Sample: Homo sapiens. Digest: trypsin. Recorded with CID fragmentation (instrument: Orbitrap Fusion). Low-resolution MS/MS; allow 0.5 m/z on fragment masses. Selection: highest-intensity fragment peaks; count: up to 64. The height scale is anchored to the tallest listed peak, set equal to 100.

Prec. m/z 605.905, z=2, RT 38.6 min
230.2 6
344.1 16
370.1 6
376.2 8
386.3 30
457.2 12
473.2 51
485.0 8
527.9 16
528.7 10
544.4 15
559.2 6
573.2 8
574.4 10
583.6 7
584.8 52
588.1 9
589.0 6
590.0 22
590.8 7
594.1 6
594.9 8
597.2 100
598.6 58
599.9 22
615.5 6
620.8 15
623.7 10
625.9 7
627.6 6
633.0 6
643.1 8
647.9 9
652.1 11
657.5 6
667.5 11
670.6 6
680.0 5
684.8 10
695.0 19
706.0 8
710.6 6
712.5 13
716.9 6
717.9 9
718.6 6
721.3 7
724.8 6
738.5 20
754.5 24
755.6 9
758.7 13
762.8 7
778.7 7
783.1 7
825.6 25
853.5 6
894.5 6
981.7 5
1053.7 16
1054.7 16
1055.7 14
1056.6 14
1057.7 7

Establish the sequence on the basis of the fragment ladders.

Precursor: m/z 605.905; charge: 2+; neutral mass: 1209.795 Da.

The y series is read from the C-terminus and starts from water plus a proton (19.018):
y1 376.2: +357.2 = K(+229.16)
y2 473.2: +97.0 = P
y3 544.4: +71.2 = A
y4 657.5: +113.1 = L/I
y5 754.5: +97.0 = P
y6 825.6: +71.1 = A
From the last y ion to the whole peptide (MH+): 385.2 = R with the terminal +229.16

In the b series, reading runs from the N-terminus and begins at a proton (1.007):
b1 386.3: +385.3 = R with the terminal +229.16
b2 457.2: +70.9 = A
b4 667.5: +210.3 = a gap that fits L/I + P (order open)
b5 738.5: +71.0 = A
From the last b ion to the whole peptide (MH+ - H2O): 454.3 = a gap that fits K(+229.16) + P (order open)

The peptide (+229.16)-RAPLAPK(+229.16) is the match, with a theoretical mass of 1209.796 Da. The steps do not tell L from I, so the letters chosen there are not shown by the ladders.

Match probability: 99%
Fragment ions: {"y1": 376.2, "b1": 386.3, "b2": 457.2, "y2": 473.2, "y3": 544.4, "precursor-H2O++": 597.2, "y4": 657.5, "b4": 667.5, "b5": 738.5, "y5": 754.5, "y5 isotope": 755.6, "y6": 825.6}